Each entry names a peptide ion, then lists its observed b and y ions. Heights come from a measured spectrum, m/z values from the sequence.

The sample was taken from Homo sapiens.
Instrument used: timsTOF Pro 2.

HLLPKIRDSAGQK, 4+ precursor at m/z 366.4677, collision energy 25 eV
251.150[1000] <b2>
332.193[936] <y3>
501.788[887] <y9++>
403.230[865] <y4>
364.234[716] <b3>
874.474[646] <y8>
437.741[589] <y8++>
490.262[539] <y5>
605.289[475] <y6>

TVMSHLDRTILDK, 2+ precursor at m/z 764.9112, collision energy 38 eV
1197.659[1000] <y10>
262.140[956] <y2>
1154.599[885] <b10>
419.196[876] <b4>
332.164[752] <b3>
745.457[637] <y6>
375.224[628] <y3>
973.568[575] <y8>
784.366[469] <b7>
1328.699[434] <y11>
556.255[274] <b5>
1267.683[89] <b11>

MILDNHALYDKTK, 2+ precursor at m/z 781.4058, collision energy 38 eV
767.430[1000] <y6>
245.132[883] <b2>
654.346[555] <y5>
587.286[523] <b5>
1089.569[508] <y9>
838.467[414] <y7>

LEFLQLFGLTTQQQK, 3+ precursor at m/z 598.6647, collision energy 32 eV
846.468[1000] <y7>
903.489[761] <y8>
243.134[654] <b2>
733.384[638] <y6>
631.345[606] <b5>
390.202[500] <b3>
1050.558[463] <y9>
891.497[441] <b7>
1163.642[351] <y10>
503.286[324] <b4>
403.230[271] <y3>
744.429[250] <b6>
531.289[218] <y4>
632.336[144] <y5>
948.519[122] <b8>

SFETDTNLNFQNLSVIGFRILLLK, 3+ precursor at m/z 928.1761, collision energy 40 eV
881.043[1000] <y15++>
1274.710[785] <y22++>
1159.665[742] <y20++>
1102.152[730] <y19++>
807.509[711] <y14++>
235.108[681] <b2>
580.225[656] <b5>
795.316[644] <b7>
743.479[638] <y13++>
364.150[589] <b3>
536.866[577] <y9++>
1485.952[570] <y13>
1051.628[558] <y18++>
465.198[491] <b4>
902.619[466] <y7>
938.064[466] <y16++>
1210.189[411] <y21++>
681.273[393] <b6>
908.400[270] <b8>
1258.825[172] <y11>
994.606[110] <y17++>
1072.724[55] <y9>

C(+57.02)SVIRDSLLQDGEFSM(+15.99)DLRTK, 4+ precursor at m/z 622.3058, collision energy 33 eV
644.322[1000] <b11++>
409.695[894] <b7++>
818.383[837] <b7>
248.160[751] <y2>
517.346[746] <y4>
433.724[736] <y7++>
600.290[710] <y10++>
522.779[690] <b9++>
1314.599[609] <y11>
466.237[599] <b8++>
347.138[584] <b3>
632.373[538] <y5>
721.833[498] <y12++>
657.803[492] <y11++>
1473.700[487] <b13>
404.262[462] <y3>
1013.508[452] <y8>
931.467[442] <b8>
778.375[427] <y13++>
866.440[411] <y7>
1044.551[391] <b9>
460.222[381] <b4>
616.324[381] <b5>
731.350[330] <b6>
737.354[320] <b13++>
779.408[193] <y6>
1199.573[122] <y10>
571.779[51] <y9++>

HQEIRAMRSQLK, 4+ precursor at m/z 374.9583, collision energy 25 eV
619.315[1000] <b10++>
555.285[926] <b9++>
495.287[906] <y8++>
395.167[832] <b3>
433.719[819] <b7++>
417.237[799] <y7++>
833.466[685] <y7>
616.351[671] <y10++>
866.430[570] <b7>
266.125[557] <b2>
368.198[530] <b6++>
680.380[530] <y11++>
551.829[429] <y9++>

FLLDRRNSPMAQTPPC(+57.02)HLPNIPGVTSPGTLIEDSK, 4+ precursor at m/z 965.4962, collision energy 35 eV
1230.125[1000] <b21++>
919.499[979] <y18++>
1400.727[979] <y14>
988.028[917] <y19++>
862.957[906] <y17++>
1046.536[781] <y10>
1147.584[698] <y11>
1002.548[688] <b8>
862.949[656] <b15++>
959.504[427] <y9>

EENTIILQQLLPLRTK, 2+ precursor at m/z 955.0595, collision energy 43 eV
1322.852[1000] <y11>
587.267[915] <b5>
840.567[884] <y7>
614.398[860] <y5>
700.351[721] <b6>
1069.552[698] <b9>
1182.636[690] <b10>
373.135[682] <b3>
813.435[651] <b7>
1209.768[527] <y10>
727.482[520] <y6>
474.183[434] <b4>
968.625[388] <y8>
1096.684[380] <y9>
1295.721[318] <b11>

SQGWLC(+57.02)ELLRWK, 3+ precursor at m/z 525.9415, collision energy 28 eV
358.234[1000] <y5++>
559.313[899] <y8++>
652.353[863] <y9++>
1004.535[856] <y7>
680.863[849] <y10++>
422.756[842] <y6++>
744.893[777] <y11++>
502.771[770] <y7++>
844.504[741] <y6>
216.098[662] <b2>
715.356[640] <b11++>
715.461[576] <y5>
333.192[468] <y2>
602.377[460] <y4>

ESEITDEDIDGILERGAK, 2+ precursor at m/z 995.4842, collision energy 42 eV
958.532[1000] <y9>
459.209[926] <b4>
1071.616[874] <y10>
673.399[821] <y6>
1147.464[821] <b10>
346.124[663] <b3>
675.283[653] <b6>
786.483[547] <y7>
843.505[463] <y8>
1186.643[463] <y11>
804.326[442] <b7>
1204.485[263] <b11>

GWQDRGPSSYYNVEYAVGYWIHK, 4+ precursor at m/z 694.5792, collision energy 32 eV
803.420[1000] <y6>
244.108[818] <b2>
583.335[676] <y4>
486.220[670] <b9++>
373.703[557] <y5++>
820.360[540] <b14++>
649.283[528] <b11++>
451.748[517] <y7++>
706.305[517] <b12++>
902.938[517] <y14++>
700.316[506] <b6>
902.488[506] <y7>
372.167[500] <b3>
946.454[500] <y15++>
1067.007[500] <y18++>
633.319[483] <y10++>
973.525[477] <y8>
746.398[472] <y5>
1297.560[472] <b11>
971.433[460] <b9>
937.411[455] <b16++>
397.256[432] <y3>
739.875[432] <y12++>
1134.496[403] <b10>
1136.589[312] <y9>
821.407[250] <y13++>
643.295[182] <b5>
1096.987[57] <b19++>
1265.631[57] <y10>

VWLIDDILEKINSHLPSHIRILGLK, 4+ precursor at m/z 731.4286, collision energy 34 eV
913.560[1000] <y16++>
286.155[944] <b2>
567.361[920] <y10++>
968.545[776] <b8>
399.239[696] <b3>
1133.715[648] <y10>